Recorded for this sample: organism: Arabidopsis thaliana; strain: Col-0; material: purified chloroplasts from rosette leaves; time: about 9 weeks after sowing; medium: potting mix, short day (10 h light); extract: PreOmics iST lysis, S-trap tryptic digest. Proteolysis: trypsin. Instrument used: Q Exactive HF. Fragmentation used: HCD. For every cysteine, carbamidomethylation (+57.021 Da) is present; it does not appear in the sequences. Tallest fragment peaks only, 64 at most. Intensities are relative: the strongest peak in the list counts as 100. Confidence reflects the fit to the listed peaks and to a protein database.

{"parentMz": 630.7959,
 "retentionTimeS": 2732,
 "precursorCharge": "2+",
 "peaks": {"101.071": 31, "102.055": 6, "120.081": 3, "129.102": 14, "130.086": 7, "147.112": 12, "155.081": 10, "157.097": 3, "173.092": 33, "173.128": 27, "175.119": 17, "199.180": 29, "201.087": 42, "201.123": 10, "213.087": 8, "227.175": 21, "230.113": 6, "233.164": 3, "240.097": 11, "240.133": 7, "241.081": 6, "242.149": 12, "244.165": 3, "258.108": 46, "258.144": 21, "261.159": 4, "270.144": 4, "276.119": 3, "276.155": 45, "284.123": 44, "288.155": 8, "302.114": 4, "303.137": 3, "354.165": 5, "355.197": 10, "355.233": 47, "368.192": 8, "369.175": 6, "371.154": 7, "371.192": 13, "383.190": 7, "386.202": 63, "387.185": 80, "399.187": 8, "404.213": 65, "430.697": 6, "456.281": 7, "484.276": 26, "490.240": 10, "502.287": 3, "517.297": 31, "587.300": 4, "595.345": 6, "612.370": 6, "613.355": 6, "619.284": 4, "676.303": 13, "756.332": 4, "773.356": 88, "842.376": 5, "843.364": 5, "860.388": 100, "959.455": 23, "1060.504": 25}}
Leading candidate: AETVSPGEWER
Reliability: almost certain
Next best: none close
Explained intensity: 48%
Cleavages seen: 8 of 10
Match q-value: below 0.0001
Precursor neutral mass: 1259.577 Da
Residues the ladder does not order: A1-E2, W9-E10
Ions assigned: 102.055 = E immonium, 155.081 = internal-PG, 173.092 = a2, 173.128 = internal-TV-CO, 175.119 = y1, 201.087 = b2, 201.123 = internal-TV, 270.144 = internal-TVS-H2O, 284.123 = b3-H2O, 288.155 = internal-TVS, 371.154 = internal-SPGE, 383.190 = b4-H2O, 387.185 = y6 2+, 430.697 = y7 2+, 490.240 = y3, 619.284 = y4, 676.303 = y5, 756.332 = y6-NH3, 773.356 = y6, 842.376 = y7-H2O, 843.364 = y7-NH3, 860.388 = y7, 959.455 = y8, 1060.504 = y9